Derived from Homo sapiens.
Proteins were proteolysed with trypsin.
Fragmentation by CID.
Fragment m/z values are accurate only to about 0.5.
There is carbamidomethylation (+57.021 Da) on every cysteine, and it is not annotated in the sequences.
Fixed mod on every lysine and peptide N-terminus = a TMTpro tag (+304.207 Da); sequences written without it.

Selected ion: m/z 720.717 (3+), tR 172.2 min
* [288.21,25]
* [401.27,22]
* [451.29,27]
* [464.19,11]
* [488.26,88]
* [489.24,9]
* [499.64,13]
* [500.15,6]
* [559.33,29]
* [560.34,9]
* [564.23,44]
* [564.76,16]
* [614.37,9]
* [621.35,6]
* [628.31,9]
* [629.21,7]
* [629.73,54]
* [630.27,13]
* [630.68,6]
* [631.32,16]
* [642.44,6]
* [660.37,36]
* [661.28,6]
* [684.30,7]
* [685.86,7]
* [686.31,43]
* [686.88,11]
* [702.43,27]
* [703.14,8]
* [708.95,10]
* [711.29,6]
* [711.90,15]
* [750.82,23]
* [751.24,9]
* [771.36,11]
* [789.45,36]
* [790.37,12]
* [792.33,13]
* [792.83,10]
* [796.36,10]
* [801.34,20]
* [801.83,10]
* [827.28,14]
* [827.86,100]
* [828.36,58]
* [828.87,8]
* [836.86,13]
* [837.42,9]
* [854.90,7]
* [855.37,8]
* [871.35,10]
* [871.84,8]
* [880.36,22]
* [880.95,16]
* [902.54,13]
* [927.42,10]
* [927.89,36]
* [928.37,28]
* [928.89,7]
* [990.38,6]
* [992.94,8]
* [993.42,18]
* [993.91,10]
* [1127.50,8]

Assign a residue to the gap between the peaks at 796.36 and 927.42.
The spacing of 131.06 matches methionine (M), whose residue mass is 131.04.

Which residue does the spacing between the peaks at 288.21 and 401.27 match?
The residue matching the gap of 113.06 is leucine or isoleucine (L/I), residue mass 113.08.

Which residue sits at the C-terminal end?
It is arginine (R).

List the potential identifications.
GVSTFMAEMLETASILR, probability 99%

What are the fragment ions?
288.21 (y2 +LR), 401.27 (y3 +I), 488.26 (y4 +S), 559.33 (y5 +A), 660.37 (y6 +T), 789.45 (y7 +E), 902.54 (y8 +L), 796.36 (b5), 927.42 (b6 +M), 1127.50 (b8 +AE), 564.23 (b8^2+), 629.73 (b9^2+ +M), 686.31 (b10^2+ +L), 750.82 (b11^2+ +E), 801.34 (b12^2+ +T), 836.86 (b13^2+ +A), 880.36 (b14^2+ +S), 993.42 (b16^2+ +IL), 642.44 (y6-H2O), 631.32 (b4-H2O), 827.86 (b13-H2O^2+), 927.89 (b15-H2O^2+), 489.24 (y4 iso1), 560.34 (y5 iso1), 661.28 (y6 iso1), 790.37 (y7 iso1)

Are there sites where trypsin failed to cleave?
The peptide contains none.

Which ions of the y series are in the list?
y2, y3, y4, y5, y6, y7 and y8.